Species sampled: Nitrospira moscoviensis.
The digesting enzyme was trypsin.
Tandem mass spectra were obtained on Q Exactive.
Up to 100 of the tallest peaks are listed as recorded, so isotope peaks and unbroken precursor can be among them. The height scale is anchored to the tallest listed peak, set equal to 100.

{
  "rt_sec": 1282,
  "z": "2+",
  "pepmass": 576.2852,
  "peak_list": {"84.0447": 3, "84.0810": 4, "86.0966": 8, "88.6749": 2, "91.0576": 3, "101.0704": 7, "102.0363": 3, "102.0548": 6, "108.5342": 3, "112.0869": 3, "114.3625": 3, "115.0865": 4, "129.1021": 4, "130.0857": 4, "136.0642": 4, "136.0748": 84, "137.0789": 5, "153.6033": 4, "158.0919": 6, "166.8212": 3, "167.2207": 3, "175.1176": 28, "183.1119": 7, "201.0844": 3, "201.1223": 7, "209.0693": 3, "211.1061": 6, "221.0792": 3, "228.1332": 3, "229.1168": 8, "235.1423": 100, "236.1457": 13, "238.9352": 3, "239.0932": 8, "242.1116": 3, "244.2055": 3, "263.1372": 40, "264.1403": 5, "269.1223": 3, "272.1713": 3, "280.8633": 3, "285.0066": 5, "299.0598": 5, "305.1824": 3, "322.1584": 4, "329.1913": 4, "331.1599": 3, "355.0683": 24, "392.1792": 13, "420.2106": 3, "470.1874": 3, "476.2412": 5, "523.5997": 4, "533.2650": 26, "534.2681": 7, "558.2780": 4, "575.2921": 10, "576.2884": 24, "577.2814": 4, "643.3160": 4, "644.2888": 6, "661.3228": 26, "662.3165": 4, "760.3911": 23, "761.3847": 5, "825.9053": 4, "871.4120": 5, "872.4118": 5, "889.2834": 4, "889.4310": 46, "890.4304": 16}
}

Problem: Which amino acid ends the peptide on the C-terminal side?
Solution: R, that is, arginine.

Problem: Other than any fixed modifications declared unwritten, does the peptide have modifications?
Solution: Negative.

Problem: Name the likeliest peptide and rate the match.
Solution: {"YVEVQGTAER": "confident"}

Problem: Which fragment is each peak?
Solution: 175.1176: y(1) | 476.2412: y(4) | 533.2650: y(5) | 661.3228: y(6) | 760.3911: y(7) | 889.4310: y(8) | 263.1372: b(2) | 392.1792: b(3) | 158.0919: y(1)-NH3 | 643.3160: y(6)-H2O | 322.1584: y(6)-H2O++ | 235.1423: a(2) | 576.2884: prec++ | 201.0844: AE internal | 201.1223: VE-CO internal | 211.1061: VE-H2O internal | 228.1332: VQ internal | 229.1168: VE internal | 84.0447: E-H2O immonium | 101.0704: Q immonium | 102.0548: E immonium | 112.0869: R-NH3 immonium | 136.0748: Y immonium | 137.0789: Y immonium 13C | 236.1457: a(2) 13C | 264.1403: b(2) 13C | 534.2681: y(5) 13C | 890.4304: y(8) 13C

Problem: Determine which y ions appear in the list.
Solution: y1, y4, y5, y6, y7 and y8.

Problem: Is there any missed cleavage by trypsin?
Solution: None.

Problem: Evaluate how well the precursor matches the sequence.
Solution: Theoretical m/z 576.2882; mass error -5.2 ppm.

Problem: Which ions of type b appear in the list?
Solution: b2 and b3.